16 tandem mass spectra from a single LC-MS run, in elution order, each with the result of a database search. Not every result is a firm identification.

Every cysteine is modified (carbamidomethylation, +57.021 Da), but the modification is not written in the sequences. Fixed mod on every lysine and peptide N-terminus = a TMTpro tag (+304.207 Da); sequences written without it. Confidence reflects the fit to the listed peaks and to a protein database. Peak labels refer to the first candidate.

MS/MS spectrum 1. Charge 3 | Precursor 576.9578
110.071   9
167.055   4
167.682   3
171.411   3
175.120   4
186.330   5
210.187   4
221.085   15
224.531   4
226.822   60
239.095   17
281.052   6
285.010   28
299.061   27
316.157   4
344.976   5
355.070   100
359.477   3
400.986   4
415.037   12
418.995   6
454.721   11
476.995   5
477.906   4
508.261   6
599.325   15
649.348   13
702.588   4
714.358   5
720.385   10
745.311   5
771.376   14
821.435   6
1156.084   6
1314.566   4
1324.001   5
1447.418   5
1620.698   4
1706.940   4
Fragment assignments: 110.071 (immonium H) | 175.120 (y1) | 454.721 (y8^2+) | 508.261 (b7^2+) | 599.325 (y5) | 649.348 (b3) | 714.358 (y6) | 720.385 (b4) | 771.376 (y7) | 821.435 (b5)
ID: TQDATHGN(deam)SLSHR 0.99
Modifications: deamidation on N8; Monoisotopic mass: 1727.8512 Da

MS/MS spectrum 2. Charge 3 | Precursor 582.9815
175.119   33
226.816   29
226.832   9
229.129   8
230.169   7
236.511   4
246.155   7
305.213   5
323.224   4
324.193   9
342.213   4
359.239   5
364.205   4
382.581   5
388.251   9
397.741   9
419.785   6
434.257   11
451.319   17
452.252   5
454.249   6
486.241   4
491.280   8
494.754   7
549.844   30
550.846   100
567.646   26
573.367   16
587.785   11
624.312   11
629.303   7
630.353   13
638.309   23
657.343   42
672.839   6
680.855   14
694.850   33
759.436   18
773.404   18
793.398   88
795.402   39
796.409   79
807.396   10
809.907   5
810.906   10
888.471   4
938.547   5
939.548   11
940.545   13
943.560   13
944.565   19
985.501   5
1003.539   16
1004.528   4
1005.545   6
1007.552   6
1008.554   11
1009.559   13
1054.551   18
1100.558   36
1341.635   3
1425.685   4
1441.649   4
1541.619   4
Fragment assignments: 175.119 (y1) | 229.129 (y2-NH3) | 246.155 (y2) | 305.213 (intact tag) | 324.193 (b3^2+) | 342.213 (y3-NH3) | 359.239 (y3) | 364.205 (b4-NH3^2+) | 434.257 (b1) | 486.241 (b6-NH3^2+) | 491.280 (b2) | 494.754 (b6^2+) | 573.367 (y5) | 587.785 (b8^2+) | 629.303 (b9-H2O^2+) | 630.353 (b3-NH3) | 638.309 (b9^2+) | 657.343 (y12^2+) | 694.850 (b10^2+) | 759.436 (y7) | 888.471 (y8) | 985.501 (y9-H2O) | 1100.558 (y10)
ID: EGRPS(fo)EGETLIAR 0.90
Modifications: formylation on S5; Monoisotopic mass: 1745.9233 Da

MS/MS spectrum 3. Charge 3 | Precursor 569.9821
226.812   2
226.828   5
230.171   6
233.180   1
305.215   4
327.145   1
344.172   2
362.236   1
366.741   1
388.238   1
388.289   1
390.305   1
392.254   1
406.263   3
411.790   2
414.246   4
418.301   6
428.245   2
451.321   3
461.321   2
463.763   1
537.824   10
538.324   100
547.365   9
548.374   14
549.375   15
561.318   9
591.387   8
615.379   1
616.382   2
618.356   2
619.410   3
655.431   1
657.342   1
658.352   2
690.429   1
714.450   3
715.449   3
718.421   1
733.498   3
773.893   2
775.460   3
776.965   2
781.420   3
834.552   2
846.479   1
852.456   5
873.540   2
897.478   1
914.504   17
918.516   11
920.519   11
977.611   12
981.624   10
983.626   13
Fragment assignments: 305.215 (intact tag) | 390.305 (a1) | 418.301 (b1) | 428.245 (b4^2+) | 463.763 (b5^2+) | 618.356 (y6) | 690.429 (a3) | 718.421 (b3) | 781.420 (y7) | 852.456 (y8)
ID: LHYHAYLTAASR via the M+1 peak 0.80 or anything else 0.20

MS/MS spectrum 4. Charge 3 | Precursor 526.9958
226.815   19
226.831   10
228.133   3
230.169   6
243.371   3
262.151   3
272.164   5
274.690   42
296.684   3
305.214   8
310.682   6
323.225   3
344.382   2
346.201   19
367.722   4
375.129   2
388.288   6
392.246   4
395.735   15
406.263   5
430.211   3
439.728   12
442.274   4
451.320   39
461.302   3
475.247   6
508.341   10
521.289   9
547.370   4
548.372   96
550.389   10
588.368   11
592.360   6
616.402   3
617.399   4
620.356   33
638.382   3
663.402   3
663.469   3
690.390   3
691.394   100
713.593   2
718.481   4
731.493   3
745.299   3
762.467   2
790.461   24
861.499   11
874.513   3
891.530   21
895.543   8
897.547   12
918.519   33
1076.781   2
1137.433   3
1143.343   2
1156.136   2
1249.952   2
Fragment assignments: 228.133 (internal VAG) | 274.690 (y2^2+) | 305.214 (intact tag) | 392.246 (b1) | 451.320 (y1) | 521.289 (b2) | 548.372 (y2) | 592.360 (a3) | 620.356 (b3) | 663.402 (a4) | 691.394 (b4) | 718.481 (y4) | 762.467 (a5) | 790.461 (b5) | 861.499 (b6) | 918.519 (b7)
ID: ST(fo)VAVAGLPK 0.85 or anything else 0.15
Modifications: formylation on T2; Monoisotopic mass: 1577.9638 Da; Species: Bdellovibrio bacteriovorus

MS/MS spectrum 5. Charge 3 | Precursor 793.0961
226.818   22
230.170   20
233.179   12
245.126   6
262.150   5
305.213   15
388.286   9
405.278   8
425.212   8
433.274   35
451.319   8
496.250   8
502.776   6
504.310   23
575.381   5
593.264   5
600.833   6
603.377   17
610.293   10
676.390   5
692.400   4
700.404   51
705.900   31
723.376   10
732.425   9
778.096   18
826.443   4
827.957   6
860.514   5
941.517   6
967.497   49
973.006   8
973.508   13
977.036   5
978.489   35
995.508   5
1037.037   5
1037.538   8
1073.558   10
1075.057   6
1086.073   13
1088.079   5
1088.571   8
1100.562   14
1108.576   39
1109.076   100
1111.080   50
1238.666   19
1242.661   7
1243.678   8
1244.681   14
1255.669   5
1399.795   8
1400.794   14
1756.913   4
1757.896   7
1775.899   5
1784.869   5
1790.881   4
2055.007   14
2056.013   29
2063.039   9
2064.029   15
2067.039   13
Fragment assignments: 245.126 (y2-NH3) | 262.150 (y2) | 305.213 (intact tag) | 405.278 (a1) | 425.212 (y3) | 433.274 (b1) | 496.250 (y4) | 504.310 (b2) | 575.381 (a3) | 593.264 (y5-NH3) | 603.377 (b3) | 610.293 (y5) | 700.404 (y9^2+) | 705.900 (b7^2+) | 723.376 (y6) | 732.425 (b4) | 827.957 (b9^2+) | 941.517 (b11^2+) | 967.497 (y8) | 973.006 (y14^2+) | 973.508 (y14^2+ 13C) | 977.036 (b12^2+) | 978.489 (b6) | 1399.795 (y9) | 1400.794 (y9 13C) | 1756.913 (y12-H2O) | 1757.896 (y12-NH3)
ID: QAVT(fo)MDKPFLNAYSR 0.90
Modifications: formylation on T4; Monoisotopic mass: 2376.2757 Da

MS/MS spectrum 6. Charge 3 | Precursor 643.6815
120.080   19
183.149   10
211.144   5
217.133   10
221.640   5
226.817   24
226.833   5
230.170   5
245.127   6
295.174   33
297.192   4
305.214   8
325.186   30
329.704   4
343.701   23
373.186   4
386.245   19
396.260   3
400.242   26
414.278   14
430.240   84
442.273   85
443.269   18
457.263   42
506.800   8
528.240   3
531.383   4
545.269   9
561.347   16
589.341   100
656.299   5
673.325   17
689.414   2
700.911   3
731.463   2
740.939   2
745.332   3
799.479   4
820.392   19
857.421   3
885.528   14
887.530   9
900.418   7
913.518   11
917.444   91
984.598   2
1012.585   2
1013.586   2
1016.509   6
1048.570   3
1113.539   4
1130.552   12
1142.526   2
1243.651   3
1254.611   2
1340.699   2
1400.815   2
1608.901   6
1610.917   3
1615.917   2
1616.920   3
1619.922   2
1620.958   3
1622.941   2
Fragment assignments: 120.080 (immonium F) | 183.149 (internal PL-CO) | 211.144 (internal PL) | 217.133 (internal FP-CO) | 221.640 (b1^2+) | 245.127 (internal FP) | 295.174 (b2^2+) | 305.214 (intact tag) | 325.186 (internal PLN) | 343.701 (b3^2+) | 373.186 (internal PFQ) | 400.242 (b4^2+) | 414.278 (a1) | 430.240 (y4) | 442.273 (b1) | 457.263 (b5^2+) | 506.800 (b6^2+) | 528.240 (y5-NH3) | 545.269 (y5) | 561.347 (a2) | 589.341 (b2) | 656.299 (y6-NH3) | 673.325 (y6) | 799.479 (b4) | 820.392 (y7) | 885.528 (a5) | 900.418 (y8-NH3) | 913.518 (b5) | 917.444 (y8) | 984.598 (a6) | 1012.585 (b6) | 1013.586 (b6 13C) | 1016.509 (y9) | 1113.539 (y10-NH3) | 1130.552 (y10) | 1243.651 (y11) | 1340.699 (y12)
ID: HFPLNVPFQN(deam)GPTR 0.99
Modifications: deamidation on N10; Monoisotopic mass: 1928.0229 Da

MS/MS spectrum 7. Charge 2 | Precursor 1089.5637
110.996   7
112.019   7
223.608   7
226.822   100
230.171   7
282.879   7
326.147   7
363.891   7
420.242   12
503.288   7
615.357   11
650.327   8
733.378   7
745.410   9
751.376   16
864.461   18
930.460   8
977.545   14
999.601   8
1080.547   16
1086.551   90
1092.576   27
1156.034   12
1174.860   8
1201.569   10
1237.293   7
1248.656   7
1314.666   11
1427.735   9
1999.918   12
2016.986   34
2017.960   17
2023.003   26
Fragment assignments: 420.242 (b1) | 615.357 (y6) | 650.327 (b3) | 733.378 (b4-H2O) | 751.376 (b4) | 864.461 (b5) | 930.460 (y9) | 977.545 (b6) | 1080.547 (precursor-H2O^2+) | 1086.551 (y11) | 1092.576 (b7) | 1201.569 (y12) | 1248.656 (b9) | 1314.666 (y13) | 1427.735 (y14)
ID: DT(fo)TTIIDGVGEEAAIQGR 0.20 or DTT(fo)TIIDGVGEEAAIQGR 0.20 or anything else 0.60

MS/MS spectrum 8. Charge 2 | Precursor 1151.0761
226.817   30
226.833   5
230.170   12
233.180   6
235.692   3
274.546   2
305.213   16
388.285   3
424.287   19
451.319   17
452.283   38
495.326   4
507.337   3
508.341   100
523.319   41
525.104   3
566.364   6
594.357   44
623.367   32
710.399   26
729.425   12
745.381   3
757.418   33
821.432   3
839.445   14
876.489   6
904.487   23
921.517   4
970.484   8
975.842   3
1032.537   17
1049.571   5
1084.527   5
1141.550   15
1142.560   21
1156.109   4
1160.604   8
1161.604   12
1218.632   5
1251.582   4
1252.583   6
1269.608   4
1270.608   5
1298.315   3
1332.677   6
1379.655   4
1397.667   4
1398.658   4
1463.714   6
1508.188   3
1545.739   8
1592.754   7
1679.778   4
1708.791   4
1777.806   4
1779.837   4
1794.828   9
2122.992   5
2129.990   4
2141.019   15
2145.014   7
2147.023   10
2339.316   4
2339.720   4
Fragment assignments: 305.213 (intact tag) | 424.287 (a1) | 451.319 (y1) | 452.283 (b1) | 495.326 (a2) | 508.341 (y2) | 523.319 (b2) | 566.364 (a3) | 594.357 (b3) | 623.367 (y3) | 710.399 (y4) | 729.425 (a4) | 757.418 (b4) | 821.432 (y5-H2O) | 839.445 (y5) | 876.489 (a5) | 904.487 (b5) | 970.484 (y6) | 1032.537 (b6) | 1084.527 (y7) | 1141.550 (y8) | 1142.560 (precursor-NH3^2+) | 1160.604 (b7) | 1252.583 (y9-NH3) | 1269.608 (y9) | 1270.608 (y9 13C) | 1379.655 (y10-H2O) | 1397.667 (y10)
ID: FAAYFQQGNMESN(deam)GK 0.99
Modifications: deamidation on N13; Monoisotopic mass: 2300.1393 Da

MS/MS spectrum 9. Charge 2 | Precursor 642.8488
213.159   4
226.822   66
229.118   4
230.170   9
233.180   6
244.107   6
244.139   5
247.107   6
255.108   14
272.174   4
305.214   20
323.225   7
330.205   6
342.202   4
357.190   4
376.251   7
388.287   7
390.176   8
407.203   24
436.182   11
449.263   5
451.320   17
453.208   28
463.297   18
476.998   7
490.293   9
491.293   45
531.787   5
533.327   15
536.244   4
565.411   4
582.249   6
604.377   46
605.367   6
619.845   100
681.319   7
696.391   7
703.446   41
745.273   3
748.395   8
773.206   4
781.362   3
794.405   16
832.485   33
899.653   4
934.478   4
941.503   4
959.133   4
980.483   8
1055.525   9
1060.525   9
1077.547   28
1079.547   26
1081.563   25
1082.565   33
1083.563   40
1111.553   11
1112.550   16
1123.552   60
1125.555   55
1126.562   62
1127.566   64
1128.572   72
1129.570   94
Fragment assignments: 305.214 (intact tag) | 436.182 (y3-NH3) | 453.208 (y3) | 463.297 (a1) | 491.293 (b1) | 582.249 (y4) | 604.377 (b2) | 681.319 (y5) | 703.446 (b3) | 794.405 (y6) | 832.485 (b4)
ID: WLVEYS(fo)R 0.80 or anything else 0.20

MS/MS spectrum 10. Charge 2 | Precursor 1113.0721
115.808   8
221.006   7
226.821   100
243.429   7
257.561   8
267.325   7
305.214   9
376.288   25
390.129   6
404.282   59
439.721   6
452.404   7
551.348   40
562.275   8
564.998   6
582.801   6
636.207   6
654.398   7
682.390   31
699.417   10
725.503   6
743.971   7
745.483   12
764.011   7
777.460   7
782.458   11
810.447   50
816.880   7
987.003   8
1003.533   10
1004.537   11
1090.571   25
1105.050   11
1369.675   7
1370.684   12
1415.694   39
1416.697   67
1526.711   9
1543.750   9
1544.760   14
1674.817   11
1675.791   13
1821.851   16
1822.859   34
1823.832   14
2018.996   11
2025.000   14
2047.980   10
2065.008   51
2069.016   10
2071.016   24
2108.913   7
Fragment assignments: 305.214 (intact tag) | 376.288 (a1) | 404.282 (b1) | 551.348 (b2) | 562.275 (y6) | 654.398 (a3) | 682.390 (b3) | 782.458 (a4) | 810.447 (b4) | 1003.533 (y11) | 1004.537 (y11 13C) | 1415.694 (y15) | 1416.697 (y15 13C) | 1526.711 (y16-NH3) | 1543.750 (y16) | 1544.760 (y16 13C) | 1821.851 (y18) | 1822.859 (y18 13C)
ID: VFMQPAS(fo)EGTGIIAGGAMR 0.35 or anything else 0.65

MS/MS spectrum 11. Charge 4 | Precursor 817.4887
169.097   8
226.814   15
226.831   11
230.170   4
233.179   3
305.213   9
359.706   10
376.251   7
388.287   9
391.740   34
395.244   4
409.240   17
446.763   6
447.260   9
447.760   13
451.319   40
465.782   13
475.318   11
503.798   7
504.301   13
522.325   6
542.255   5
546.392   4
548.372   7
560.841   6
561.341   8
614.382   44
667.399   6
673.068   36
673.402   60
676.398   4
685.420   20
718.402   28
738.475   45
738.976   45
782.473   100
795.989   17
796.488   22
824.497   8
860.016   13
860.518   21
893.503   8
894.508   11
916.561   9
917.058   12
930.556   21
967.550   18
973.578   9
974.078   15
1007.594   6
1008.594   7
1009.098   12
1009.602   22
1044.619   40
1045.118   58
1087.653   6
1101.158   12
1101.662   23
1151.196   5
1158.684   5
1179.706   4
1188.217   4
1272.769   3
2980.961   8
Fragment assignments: 169.097 (internal PA) | 305.213 (intact tag) | 376.251 (b1) | 391.740 (y4^2+) | 447.260 (y5-NH3^2+) | 451.319 (y1) | 475.318 (b2) | 546.392 (internal LK) | 614.382 (y2) | 676.398 (internal KN(deam)GA) | 685.420 (y3) | 718.402 (b4) | 738.475 (b8^2+) | 738.976 (b8^2+ 13C) | 782.473 (y4) | 795.989 (b9^2+) | 796.488 (b9^2+ 13C) | 824.497 (b10^2+) | 860.016 (b11^2+) | 860.518 (b11^2+ 13C) | 893.503 (y5-NH3) | 916.561 (b12^2+) | 917.058 (b12^2+ 13C) | 930.556 (b6) | 967.550 (y6) | 973.578 (b13^2+) | 974.078 (b13^2+ 13C) | 1009.098 (b14^2+) | 1009.602 (b14^2+ 13C) | 1044.619 (b15^2+) | 1045.118 (b15^2+ 13C) | 1101.158 (b16^2+) | 1101.662 (b16^2+ 13C) | 1179.706 (y8)
ID: AVQDVILKN(deam)GALNAAIVGQPAYK 0.99
Modifications: deamidation on N9; Monoisotopic mass: 3265.9220 Da

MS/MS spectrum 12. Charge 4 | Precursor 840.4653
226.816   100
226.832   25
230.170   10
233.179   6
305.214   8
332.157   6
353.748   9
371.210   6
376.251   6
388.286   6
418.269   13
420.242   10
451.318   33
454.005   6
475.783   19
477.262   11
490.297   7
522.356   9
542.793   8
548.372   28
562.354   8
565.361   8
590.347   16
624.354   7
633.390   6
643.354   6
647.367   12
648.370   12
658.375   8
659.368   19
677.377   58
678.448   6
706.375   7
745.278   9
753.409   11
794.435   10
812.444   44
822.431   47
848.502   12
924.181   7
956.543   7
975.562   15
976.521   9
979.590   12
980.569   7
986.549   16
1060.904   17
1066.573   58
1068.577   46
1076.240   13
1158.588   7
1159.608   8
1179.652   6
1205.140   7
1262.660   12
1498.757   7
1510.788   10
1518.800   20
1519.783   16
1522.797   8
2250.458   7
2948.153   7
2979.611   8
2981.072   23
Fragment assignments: 305.214 (intact tag) | 353.748 (y3^2+) | 418.269 (y4^2+) | 420.242 (b1) | 451.318 (y1) | 475.783 (y5^2+) | 477.262 (b2) | 562.354 (a3) | 590.347 (b3) | 659.368 (b4-H2O) | 677.377 (b4) | 822.431 (b5-H2O) | 986.549 (y12^2+) | 1205.140 (b17^2+) | 1262.660 (b18^2+)
ID: DGISYTFSIVPNALGKDDEVRK with a sodium ion in place of a proton (+21.982 Da) (unlocalised) 0.40 or anything else 0.60

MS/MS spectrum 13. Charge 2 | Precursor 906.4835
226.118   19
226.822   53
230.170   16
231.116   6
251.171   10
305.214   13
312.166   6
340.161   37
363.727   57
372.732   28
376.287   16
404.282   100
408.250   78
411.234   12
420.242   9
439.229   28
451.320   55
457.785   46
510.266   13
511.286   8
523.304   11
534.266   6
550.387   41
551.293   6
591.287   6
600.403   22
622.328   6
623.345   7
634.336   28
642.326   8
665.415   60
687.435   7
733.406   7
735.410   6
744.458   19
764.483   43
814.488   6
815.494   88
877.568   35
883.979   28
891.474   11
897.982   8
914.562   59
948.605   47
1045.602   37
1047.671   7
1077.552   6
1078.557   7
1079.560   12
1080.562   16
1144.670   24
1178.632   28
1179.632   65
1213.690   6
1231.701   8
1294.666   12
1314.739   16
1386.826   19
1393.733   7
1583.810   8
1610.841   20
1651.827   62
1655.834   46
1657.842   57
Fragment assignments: 305.214 (intact tag) | 420.242 (b1) | 534.266 (y5-NH3) | 551.293 (y5) | 622.328 (y6) | 634.336 (b3) | 733.406 (b4) | 735.410 (y7) | 891.474 (b6) | 1077.552 (b7) | 1078.557 (b7 13C) | 1079.560 (y10) | 1178.632 (y11)
ID: N(deam)VDVGTWIAGVGYR 0.85 or anything else 0.15
Modifications: deamidation on N1; Monoisotopic mass: 1810.9538 Da

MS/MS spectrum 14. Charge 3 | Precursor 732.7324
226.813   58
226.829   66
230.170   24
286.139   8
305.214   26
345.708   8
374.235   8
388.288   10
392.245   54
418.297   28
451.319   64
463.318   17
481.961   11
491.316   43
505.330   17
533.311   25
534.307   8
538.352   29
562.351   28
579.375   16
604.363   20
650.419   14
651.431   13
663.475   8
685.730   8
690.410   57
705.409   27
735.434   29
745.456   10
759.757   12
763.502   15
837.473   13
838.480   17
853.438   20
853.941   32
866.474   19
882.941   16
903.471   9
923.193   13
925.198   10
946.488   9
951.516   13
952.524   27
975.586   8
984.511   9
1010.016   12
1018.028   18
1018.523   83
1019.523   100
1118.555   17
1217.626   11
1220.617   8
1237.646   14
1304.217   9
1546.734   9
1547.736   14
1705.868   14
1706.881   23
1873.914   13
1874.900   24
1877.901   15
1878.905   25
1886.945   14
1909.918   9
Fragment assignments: 305.214 (intact tag) | 345.708 (y3-H2O^2+) | 392.245 (b1) | 451.319 (y1) | 463.318 (a2) | 491.316 (b2) | 562.351 (y2-NH3) | 579.375 (y2) | 690.410 (y3-H2O) | 735.434 (b4) | 838.480 (a5) | 853.438 (y12^2+) | 853.941 (y12^2+ 13C) | 866.474 (b5) | 1118.555 (y7) | 1217.626 (y8) | 1705.868 (y12) | 1706.881 (y12 13C)
ID: SVPFMLVTAESEQK, carrying a sodium ion in place of a proton (+21.982 Da) at an undetermined site 0.90
Species: Bdellovibrio bacteriovorus

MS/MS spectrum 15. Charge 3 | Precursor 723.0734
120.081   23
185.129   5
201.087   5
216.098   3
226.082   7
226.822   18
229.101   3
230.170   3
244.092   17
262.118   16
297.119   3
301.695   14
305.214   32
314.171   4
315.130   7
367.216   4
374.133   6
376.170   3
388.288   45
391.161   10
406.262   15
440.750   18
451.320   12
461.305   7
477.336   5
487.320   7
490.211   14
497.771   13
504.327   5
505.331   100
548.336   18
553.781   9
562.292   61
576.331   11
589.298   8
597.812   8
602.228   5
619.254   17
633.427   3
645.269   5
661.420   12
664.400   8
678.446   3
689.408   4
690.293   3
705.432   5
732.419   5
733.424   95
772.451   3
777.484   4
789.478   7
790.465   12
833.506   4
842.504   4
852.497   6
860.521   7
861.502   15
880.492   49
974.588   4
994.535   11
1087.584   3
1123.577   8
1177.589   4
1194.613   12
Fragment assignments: 120.081 (immonium F) | 185.129 (internal AL) | 201.087 (internal EA) | 216.098 (internal NE-CO) | 226.082 (internal NE-H2O) | 229.101 (internal PM) | 244.092 (internal NE) | 262.118 (internal FN) | 297.119 (internal NEA-H2O) | 305.214 (intact tag) | 314.171 (internal EAL) | 315.130 (internal NEA) | 376.170 (internal PMF) | 391.161 (internal FNE) | 406.262 (b1) | 451.320 (y1) | 477.336 (a2) | 487.320 (b2-H2O) | 490.211 (internal PMFN) | 505.331 (b2) | 548.336 (y2-NH3) | 619.254 (internal PMFNE) | 661.420 (y3-NH3) | 678.446 (y3) | 690.293 (internal PMFNEA) | 705.432 (a4) | 733.424 (b4) | 772.451 (y4-NH3) | 789.478 (y4) | 842.504 (y5-H2O) | 852.497 (a5) | 860.521 (y5) | 880.492 (b5) | 994.535 (b6) | 1123.577 (b7) | 1177.589 (b8-NH3) | 1194.613 (b8)
ID: TVPMFNEALAE(-h2o)LNK 0.90
Modifications: dehydration on E11; Monoisotopic mass: 2166.2004 Da

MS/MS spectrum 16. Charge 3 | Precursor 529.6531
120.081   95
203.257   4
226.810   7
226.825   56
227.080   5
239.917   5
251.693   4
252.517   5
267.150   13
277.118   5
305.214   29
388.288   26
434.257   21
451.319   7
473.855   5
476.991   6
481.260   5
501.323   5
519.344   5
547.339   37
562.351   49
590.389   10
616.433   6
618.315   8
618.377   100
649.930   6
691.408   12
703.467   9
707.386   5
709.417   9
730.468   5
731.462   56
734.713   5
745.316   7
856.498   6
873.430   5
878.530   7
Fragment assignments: 120.081 (immonium F) | 305.214 (intact tag) | 434.257 (b1) | 451.319 (y1) | 519.344 (a2) | 547.339 (b2) | 562.351 (y2) | 618.377 (b3) | 691.408 (y3-H2O) | 703.467 (a4) | 709.417 (y3) | 731.462 (b4) | 878.530 (b5)
ID: ELALFFE(-h2o)K 0.90
Modifications: dehydration on E7; Monoisotopic mass: 1585.9365 Da; Species: Bdellovibrio bacteriovorus

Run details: Cleaved with trypsin. The instrument used was Orbitrap Fusion Lumos.